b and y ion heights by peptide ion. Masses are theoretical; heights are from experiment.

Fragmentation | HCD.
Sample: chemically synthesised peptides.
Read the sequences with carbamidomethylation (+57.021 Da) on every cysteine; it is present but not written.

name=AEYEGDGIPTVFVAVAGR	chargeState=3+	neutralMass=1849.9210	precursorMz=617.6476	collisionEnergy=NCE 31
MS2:
[175.119, 304] [y1] / [201.087, 327] [b2] / [232.140, 118] [y2] / [237.145, 4] [y5^2] / [286.679, 17] [y6^2] / [303.178, 251] [y3] / [360.214, 20] [y7^2] / [364.150, 41] [b3] / [402.246, 379] [y4] / [409.748, 5] [y8^2]
[460.272, 10] [y9^2] / [473.283, 1000] [y5] / [493.193, 28] [b4] / [508.798, 163] [y10^2] / [550.214, 6] [b5] / [572.352, 458] [y6] / [665.241, 39] [b6] / [719.420, 594] [y7] / [722.263, 80] [b7] / [818.488, 522] [y8]
[825.928, 2] [y16^2] / [835.347, 191] [b8] / [890.449, 4] [y17^2] / [919.536, 60] [y9] / [932.400, 18] [b9] / [1016.589, 302] [y10] / [1033.447, 30] [b10] / [1132.516, 52] [b11] / [1186.694, 6] [y12] / [1279.584, 6] [b12]

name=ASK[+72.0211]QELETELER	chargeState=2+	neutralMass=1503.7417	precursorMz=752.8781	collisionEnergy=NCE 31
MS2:
[159.076, 93] [b2] / [175.119, 1000] [y1] / [304.162, 216] [y2] / [359.193, 228] [b3] / [365.193, 8] [b6^2] / [417.246, 125] [y3] / [487.251, 162] [b4] / [546.288, 190] [y4] / [616.294, 77] [b5] / [647.336, 458] [y5]
[665.822, 53] [b11^2] / [673.844, 154] [y10^2] / [717.360, 35] [y11^2] / [729.378, 22] [b6] / [776.378, 510] [y6] / [889.463, 563] [y7] / [1018.505, 794] [y8] / [1088.511, 6] [b9] / [1146.564, 702] [y9] / [1201.595, 6] [b10]

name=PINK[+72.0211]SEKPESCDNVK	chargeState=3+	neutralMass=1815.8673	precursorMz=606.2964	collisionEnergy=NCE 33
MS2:
[147.113, 1000] [y1] / [211.144, 548] [b2] / [246.181, 160] [y2] / [325.187, 412] [b3] / [360.224, 244] [y3] / [475.251, 84] [y4] / [483.766, 38] [b8^2] / [525.303, 245] [b4] / [548.288, 51] [b9^2] / [612.335, 178] [b5]
[741.378, 161] [b6] / [869.473, 123] [b7]

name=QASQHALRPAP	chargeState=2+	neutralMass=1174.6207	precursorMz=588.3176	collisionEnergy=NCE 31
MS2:
[116.071, 428] [y1] / [187.108, 106] [y2] / [200.103, 272] [b2] / [284.160, 523] [y3] / [287.135, 162] [b3] / [381.224, 512] [y7^2] / [415.194, 98] [b4] / [440.262, 506] [y4] / [445.254, 19] [y8^2] / [446.741, 40] [b8^2]
[488.770, 339] [y9^2] / [530.786, 218] [b10^2] / [552.253, 102] [b5] / [553.346, 648] [y5] / [623.290, 77] [b6] / [624.383, 1000] [y6] / [736.374, 38] [b7] / [761.442, 755] [y7] / [889.500, 99] [y8] / [892.475, 133] [b8]
[976.532, 625] [y9]